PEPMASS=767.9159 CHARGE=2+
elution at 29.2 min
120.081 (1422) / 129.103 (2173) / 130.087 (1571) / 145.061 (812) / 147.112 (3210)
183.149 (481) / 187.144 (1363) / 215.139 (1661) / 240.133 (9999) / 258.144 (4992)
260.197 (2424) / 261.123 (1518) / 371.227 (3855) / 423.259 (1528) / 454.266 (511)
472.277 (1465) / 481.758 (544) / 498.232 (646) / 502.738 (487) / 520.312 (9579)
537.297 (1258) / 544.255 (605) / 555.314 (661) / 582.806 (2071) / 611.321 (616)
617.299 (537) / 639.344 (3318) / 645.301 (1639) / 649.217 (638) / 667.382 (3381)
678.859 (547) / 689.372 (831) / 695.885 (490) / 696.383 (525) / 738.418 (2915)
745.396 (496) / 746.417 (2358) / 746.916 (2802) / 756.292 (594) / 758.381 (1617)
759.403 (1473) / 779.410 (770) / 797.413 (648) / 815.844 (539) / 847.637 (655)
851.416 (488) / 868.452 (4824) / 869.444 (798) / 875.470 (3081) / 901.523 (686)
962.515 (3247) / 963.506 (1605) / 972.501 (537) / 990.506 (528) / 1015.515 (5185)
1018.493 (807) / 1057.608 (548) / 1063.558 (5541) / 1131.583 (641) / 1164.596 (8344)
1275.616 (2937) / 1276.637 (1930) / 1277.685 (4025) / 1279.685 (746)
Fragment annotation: 120.081 is imm(F), 129.103 is y1-H2O, 130.087 is y1-NH3, 145.061 is b1, 147.112 is y1, 187.144 is LT-CO internal, 215.139 is LT internal, 240.133 is b2-H2O, 258.144 is b2, 260.197 is y2, 261.123 is PY internal, 371.227 is b3, 423.259 is y3, 454.266 is b4-H2O, 472.277 is b4, 481.758 is y8²⁺, 520.312 is y4, 555.314 is b5-H2O, 582.806 is y10²⁺, 639.344 is y11²⁺, 667.382 is y5, 695.885 is y12²⁺, 696.383 is y12²⁺ M+1, 738.418 is y6, 759.403 is p-NH3²⁺, 779.410 is b7-H2O, 797.413 is b7, 868.452 is b8, 875.470 is y7, 962.515 is y8, 1015.515 is b9, 1063.558 is y9, 1164.596 is y10, 1277.685 is y11
Sequence: [Carbamyl]-TILTTSHAFPYIK
Confidence: 0.99
Formula: C72H111N17O20; Error: -1.2 ppm; Explained intensity: 77%; Bonds covered: 12 of 12; Source protein: Dedicator of cytokinesis protein 7 (DOCK7, Q96N67); Protein positions: 1965-1977; Neutral mass: 1533.817 Da; Stretches of unproven order: none

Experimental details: The sample was sourced from Homo sapiens. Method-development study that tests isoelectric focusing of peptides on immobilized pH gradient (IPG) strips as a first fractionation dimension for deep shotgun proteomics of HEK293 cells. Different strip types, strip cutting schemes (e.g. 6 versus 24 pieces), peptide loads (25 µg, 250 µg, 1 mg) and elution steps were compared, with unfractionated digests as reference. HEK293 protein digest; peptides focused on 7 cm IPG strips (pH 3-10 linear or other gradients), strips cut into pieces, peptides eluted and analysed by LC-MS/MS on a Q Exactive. The sample: run type: fraction series; strain: HEK293; material: cells; fraction: 21. Digested with trypsin. Spectra were acquired by HCD fragmentation.